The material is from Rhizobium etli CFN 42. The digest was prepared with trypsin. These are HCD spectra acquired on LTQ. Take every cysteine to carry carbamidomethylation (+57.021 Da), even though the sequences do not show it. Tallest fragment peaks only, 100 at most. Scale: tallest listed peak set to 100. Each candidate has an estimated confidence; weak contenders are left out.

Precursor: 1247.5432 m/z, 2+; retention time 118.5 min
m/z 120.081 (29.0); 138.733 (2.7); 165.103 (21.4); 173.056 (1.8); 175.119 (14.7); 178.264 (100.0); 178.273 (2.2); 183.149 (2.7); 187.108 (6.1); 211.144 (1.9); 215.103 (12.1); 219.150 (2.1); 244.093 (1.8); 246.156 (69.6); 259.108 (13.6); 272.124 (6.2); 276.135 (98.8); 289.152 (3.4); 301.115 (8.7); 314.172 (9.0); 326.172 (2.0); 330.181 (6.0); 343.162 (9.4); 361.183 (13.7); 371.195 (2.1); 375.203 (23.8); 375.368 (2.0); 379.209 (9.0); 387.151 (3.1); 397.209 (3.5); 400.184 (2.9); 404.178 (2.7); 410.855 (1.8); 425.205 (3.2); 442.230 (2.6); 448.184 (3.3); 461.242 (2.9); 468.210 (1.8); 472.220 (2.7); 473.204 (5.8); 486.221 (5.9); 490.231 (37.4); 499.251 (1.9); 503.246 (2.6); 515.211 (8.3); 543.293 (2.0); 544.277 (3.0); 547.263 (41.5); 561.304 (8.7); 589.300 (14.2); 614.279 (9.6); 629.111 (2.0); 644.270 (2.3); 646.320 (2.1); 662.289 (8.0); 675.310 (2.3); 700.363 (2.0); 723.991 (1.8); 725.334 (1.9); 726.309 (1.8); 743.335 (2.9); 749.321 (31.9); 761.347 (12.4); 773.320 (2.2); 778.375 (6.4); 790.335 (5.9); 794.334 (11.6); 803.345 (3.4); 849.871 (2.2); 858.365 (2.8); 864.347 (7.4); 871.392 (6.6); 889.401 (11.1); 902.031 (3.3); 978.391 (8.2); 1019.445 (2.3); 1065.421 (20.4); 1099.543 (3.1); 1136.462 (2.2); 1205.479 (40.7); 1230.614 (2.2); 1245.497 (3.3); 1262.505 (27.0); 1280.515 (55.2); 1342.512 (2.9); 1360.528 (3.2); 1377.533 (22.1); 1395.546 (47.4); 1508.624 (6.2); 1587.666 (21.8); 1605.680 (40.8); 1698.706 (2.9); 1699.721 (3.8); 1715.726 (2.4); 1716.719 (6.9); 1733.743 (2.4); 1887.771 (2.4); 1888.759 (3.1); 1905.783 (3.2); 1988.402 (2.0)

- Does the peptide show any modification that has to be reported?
  Yes. Mods: deamidation on N11.

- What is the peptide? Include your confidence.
  FQVDVGDQPLN[+0.9840]GSASNDSDWDAR, 99%

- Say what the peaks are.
  y1 175.119, y2 246.156, y3 361.183, y4 547.263, y5 662.289, y6 749.321, y7 864.347, y8 978.391, y9 1065.421, y10 1136.462, y12 1280.515, y13 1395.546, y14 1508.624, y15 1605.680, y15 2+ 803.345, y16 1733.743, y18 1905.783, b2 276.135, b3 375.203, b4 490.231, b5 589.300, b6 646.320, b7 761.347, b8 889.401, b10 1099.543, y11-H2O 1205.479, y12-H2O 1262.505, y13-H2O 1377.533, y15-H2O 1587.666, y15-H2O 2+ 794.334, y16-H2O 1715.726, y16-NH3 1716.719, y16-H2O 2+ 858.365, y18-H2O 1887.771, y18-NH3 1888.759, b2-NH3 259.108, b4-H2O 472.220, b4-NH3 473.204, b7-H2O 743.335, b8-H2O 871.392, a5 561.304, internal-GD 173.056, internal-PL-CO 183.149, internal-VD-CO 187.108, internal-PL 211.144, internal-VD 215.103, internal-DQ 244.093, internal-DVG 272.124, internal-GDQ 301.115, internal-VDV 314.172, internal-PLN[+0.9840] 326.172, internal-QVD 343.162, internal-VDVG 371.195, internal-DVGD 387.151, internal-VGDQ 400.184, internal-QVDV 442.230, immonium F 120.081